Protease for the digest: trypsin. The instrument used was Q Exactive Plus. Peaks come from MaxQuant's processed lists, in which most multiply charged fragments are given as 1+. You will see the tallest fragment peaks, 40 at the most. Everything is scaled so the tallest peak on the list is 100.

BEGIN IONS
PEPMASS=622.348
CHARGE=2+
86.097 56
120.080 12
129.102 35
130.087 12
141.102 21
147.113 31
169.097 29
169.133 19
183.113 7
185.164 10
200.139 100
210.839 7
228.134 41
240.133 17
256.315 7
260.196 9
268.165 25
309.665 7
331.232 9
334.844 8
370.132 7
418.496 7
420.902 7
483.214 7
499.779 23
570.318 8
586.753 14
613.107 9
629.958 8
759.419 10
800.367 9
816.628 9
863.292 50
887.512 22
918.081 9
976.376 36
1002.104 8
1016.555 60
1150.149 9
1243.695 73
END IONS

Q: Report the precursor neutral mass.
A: It is 1242.681 Da, since (m/z − 1.00728) × 2 gives that value.

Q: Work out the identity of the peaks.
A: y1 +K = 147.113, y2 +L = 260.196, y3 +A = 331.232, y7 = 759.419, y8 +K = 887.512, y9 +E = 1016.555, b2 +NI = 228.134, b7 = 800.367, y1-H2O = 129.102, y1-NH3 = 130.087, y9-H2O^2+ = 499.779, a2 = 200.139, immonium L/I = 86.097

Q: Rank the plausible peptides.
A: NIEKEEGIALK
Posterior probability: 99%

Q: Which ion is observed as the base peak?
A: That's a2 at m/z 200.139, in other words the first 2 residues (NI), charge 1+, minus CO.